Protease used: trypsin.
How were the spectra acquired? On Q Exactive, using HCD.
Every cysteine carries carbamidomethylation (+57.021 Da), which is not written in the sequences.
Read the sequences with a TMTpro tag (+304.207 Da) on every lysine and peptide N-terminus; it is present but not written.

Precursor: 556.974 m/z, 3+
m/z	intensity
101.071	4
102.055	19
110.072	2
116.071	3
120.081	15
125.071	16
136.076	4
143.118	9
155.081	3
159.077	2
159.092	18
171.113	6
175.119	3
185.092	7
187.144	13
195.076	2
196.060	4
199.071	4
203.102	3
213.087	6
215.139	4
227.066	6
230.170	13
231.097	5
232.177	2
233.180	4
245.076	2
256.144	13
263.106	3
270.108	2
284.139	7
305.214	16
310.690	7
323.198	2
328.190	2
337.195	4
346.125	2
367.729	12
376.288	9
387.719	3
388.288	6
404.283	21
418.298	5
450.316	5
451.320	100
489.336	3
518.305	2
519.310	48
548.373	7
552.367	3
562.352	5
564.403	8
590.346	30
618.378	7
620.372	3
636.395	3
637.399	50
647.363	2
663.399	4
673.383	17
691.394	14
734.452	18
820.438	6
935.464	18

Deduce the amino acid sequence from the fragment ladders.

Precursor m/z 556.974 at 3+ works out to 1667.900 Da neutral mass.

From a start of water plus a proton (19.018), the y ions read from the C-terminal end:
y1 451.320: +432.302 = K(+304.21)
y2 637.399: +186.079 = W
y3 734.452: +97.053 = P
Remainder from the last y ion to MH+: 934.46 = a gap of unknown composition

b ladder from the N-terminus, baseline proton = 1.007:
b1 404.283: +403.276 = V with the terminal +304.21
b2 519.310: +115.027 = D
b3 590.346: +71.036 = A
b4 691.394: +101.048 = T
b5 820.438: +129.044 = E
b6 935.464: +115.026 = D
From the last b ion to the whole peptide (MH+ - H2O): 715.43 = a gap of unknown composition

Spectrum assigned to VDATEDPWK (calc. 1667.902 Da).

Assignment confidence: 99%
Annotation: imm. E 102.055; imm. W 159.092; DP-CO internal 185.092; TE-CO internal 203.102; DP internal 213.087; ED-H2O internal 227.066; TE internal 231.097; ED internal 245.076; PW-CO internal 256.144; PW internal 284.139; whole tag 305.214; y2-NH3++ 310.690; TED internal 346.125; y3++ 367.729; a1 376.288; b1 404.283; y1 451.320; b2 519.310; a3 562.352; b3 590.346; y2-NH3 620.372; y2 637.399; a4 663.399; b4-H2O 673.383; b4 691.394; y3 734.452; b5 820.438; b6 935.464